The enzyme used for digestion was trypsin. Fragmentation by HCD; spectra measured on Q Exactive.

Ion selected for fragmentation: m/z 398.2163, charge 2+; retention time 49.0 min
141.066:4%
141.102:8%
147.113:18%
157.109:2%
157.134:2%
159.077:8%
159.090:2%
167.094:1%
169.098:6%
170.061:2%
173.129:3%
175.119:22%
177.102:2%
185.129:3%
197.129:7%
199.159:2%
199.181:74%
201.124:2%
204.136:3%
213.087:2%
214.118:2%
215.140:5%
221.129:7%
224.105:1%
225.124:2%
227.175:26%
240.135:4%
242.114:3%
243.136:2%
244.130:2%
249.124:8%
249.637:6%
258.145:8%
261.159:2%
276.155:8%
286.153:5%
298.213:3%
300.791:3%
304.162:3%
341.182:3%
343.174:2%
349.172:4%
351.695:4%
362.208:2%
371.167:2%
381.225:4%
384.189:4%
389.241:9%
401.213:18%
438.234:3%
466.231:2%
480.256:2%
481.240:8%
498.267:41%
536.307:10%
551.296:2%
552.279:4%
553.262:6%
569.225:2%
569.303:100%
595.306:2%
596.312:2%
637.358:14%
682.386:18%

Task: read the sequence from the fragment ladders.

Precursor m/z 398.2163 at 2+ works out to 794.418 Da neutral mass.

y ladder from the C-terminus, baseline water + proton = 19.018:
y1 147.113: +128.095 = K
y2 276.155: +129.042 = E
y3 389.241: +113.086 = L/I
y4 536.307: +147.066 = F
y5 637.358: +101.051 = T
Remaining mass between the last y ion and MH+: 158.07 = maybe A + S, or G + T; order not shown

So far the sequence reads [gap 158.07]TFLEK, with masses in place of the unread parts. Read L as L or I.

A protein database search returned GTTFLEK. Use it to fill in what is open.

GT accounts for the 158.07 gap (calc. 158.069).
The whole peptide comes to 794.417 Da, against 794.418 measured.

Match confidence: confident
Assigned peaks: b2-H2O+ = 141.066, y1+ = 147.113, b2+ = 159.077, b3-H2O+ = 242.114, y2-H2O+ = 258.145, y2+ = 276.155, y3+ = 389.241, y4+ = 536.307, y5+ = 637.358
Likely also present: IIAPPER (2+), giving y1+ = 175.119, b2+ = 227.175, b3+ = 298.213, y2+ = 304.162, y3+ = 401.213, y4+ = 498.267, y5+ = 569.303, y6+ = 682.386